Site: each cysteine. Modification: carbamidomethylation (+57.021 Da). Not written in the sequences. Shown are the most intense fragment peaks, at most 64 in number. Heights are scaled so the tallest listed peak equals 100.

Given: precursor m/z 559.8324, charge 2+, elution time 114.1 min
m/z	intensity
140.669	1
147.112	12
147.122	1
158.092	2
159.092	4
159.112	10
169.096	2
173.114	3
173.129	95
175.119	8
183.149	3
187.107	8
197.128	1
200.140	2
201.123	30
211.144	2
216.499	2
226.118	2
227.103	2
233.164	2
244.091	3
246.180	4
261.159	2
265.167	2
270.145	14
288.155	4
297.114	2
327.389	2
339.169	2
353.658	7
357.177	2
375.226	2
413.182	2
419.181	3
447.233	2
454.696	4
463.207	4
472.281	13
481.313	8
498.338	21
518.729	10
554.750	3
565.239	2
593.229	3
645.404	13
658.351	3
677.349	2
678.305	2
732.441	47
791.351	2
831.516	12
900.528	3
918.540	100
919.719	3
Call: TVSVSFPIIR (secure, 99%)
Modified residues: none
Theoretical neutral mass: 1117.6495 Da
Mass error: +0.6 ppm
Bonds covered: 6 of 9
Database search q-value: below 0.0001
From protein: Uncharacterized protein (Bd3433, Q6MHV2)
Protein positions: 94-103
Protein's organism: Bdellovibrio bacteriovorus
Stretches of unproven order: T1-V2, P7-I9
Interpreted peaks: y1-NH3 at 158.092; int(VS-CO) at 159.112; int(VS-H2O) at 169.096; a2 at 173.129; y1 at 175.119; int(PI-CO) at 183.149; int(VS) at 187.107; b2 at 201.123; int(PI) at 211.144; b3-H2O at 270.145; b3 at 288.155; y4-NH3 at 481.313; y4 at 498.338; y5 at 645.404; y6 at 732.441; y7 at 831.516; y8-H2O at 900.528; y8 at 918.540

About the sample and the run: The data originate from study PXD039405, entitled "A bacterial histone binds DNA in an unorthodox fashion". Protein digestion was performed with trypsin. The data were collected using HCD fragmentation.